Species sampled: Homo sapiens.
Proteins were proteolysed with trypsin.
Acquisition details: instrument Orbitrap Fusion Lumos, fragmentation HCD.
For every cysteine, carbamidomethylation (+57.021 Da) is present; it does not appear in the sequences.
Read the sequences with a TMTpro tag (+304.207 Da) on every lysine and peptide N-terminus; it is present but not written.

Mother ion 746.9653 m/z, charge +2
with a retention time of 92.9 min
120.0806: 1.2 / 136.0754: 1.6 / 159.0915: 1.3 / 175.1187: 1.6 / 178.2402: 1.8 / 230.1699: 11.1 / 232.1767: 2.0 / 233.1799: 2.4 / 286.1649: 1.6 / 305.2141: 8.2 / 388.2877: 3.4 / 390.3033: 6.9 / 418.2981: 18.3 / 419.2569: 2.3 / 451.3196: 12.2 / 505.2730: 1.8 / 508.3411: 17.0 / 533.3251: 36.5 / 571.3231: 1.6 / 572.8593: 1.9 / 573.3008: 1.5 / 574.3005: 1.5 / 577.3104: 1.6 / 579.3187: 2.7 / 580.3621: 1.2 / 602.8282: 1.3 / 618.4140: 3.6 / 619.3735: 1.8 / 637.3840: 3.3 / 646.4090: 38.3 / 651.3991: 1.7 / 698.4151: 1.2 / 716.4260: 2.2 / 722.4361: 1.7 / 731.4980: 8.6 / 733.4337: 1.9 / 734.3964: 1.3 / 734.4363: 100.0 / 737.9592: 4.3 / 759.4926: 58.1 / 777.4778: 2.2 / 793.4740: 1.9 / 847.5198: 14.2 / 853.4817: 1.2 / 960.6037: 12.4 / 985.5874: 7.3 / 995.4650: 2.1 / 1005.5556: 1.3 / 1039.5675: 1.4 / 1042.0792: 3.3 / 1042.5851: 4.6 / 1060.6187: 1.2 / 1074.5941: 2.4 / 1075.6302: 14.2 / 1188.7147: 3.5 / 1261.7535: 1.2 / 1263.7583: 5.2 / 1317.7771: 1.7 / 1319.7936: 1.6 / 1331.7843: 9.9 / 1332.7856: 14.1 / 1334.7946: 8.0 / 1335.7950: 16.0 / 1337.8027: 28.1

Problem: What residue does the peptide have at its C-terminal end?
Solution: That is lysine (K).

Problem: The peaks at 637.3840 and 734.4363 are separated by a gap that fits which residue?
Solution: The gap comes to 97.0523. The residue that fits is proline (P), residue mass 97.0528.

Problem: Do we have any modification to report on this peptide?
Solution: No, there is none to report.

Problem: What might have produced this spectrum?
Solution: IDLLPEGK 99%

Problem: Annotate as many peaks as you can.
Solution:
whole tag 305.2141
a1 390.3033
b1 418.2981
y1 451.3196
y2 508.3411
b2 533.3251
a3 618.4140
y3-H2O 619.3735
y3 637.3840
b3 646.4090
y4-H2O 716.4260
a4 731.4980
y4 734.4363
precursor-H2O^2 737.9592
b4 759.4926
y5 847.5198
y6 960.6037
b6 985.5874
y7 1075.6302

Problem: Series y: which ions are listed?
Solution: y1, y2, y3, y4, y5, y6 and y7.